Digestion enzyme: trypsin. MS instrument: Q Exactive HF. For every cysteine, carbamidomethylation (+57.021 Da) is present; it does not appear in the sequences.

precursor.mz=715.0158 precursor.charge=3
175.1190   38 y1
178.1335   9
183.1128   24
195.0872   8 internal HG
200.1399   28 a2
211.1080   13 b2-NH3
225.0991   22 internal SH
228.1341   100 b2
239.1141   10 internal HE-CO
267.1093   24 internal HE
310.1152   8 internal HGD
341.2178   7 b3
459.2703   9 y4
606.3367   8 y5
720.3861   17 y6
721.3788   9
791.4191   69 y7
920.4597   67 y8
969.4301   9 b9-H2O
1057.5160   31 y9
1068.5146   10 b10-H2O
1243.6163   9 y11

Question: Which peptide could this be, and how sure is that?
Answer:
1) LNLSHGDYSVHEANFANVR: confident

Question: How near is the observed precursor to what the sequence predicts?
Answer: Calc. m/z 715.0154, error +0.6 ppm.

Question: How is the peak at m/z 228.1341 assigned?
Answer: mz=228.1341; ion=b2; description=the first 2 residues (LN), charge 1+

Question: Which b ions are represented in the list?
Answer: b2 and b3.